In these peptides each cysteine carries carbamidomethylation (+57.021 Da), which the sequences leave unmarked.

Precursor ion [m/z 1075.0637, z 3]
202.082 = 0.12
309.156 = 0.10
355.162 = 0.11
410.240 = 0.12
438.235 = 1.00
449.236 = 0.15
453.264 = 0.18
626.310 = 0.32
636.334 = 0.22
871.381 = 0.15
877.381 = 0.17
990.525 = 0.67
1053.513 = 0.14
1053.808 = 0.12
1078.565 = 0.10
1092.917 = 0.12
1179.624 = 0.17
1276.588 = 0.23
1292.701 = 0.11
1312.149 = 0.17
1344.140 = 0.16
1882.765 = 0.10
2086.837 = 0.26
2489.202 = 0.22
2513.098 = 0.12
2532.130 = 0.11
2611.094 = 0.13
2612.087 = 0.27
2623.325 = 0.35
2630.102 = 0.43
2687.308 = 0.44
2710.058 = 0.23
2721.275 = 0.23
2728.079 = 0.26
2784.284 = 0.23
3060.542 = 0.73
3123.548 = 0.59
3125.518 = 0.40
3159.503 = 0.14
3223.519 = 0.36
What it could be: unidentified
Observed mass: 3222.169 Da

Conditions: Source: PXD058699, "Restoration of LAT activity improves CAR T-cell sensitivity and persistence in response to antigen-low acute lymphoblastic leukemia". The analysed material came from Homo sapiens. Protein digestion was performed with trypsin. The measurements were made on Q Exactive HF-X. Charge deconvolution was applied to those fragments whose charge was readable.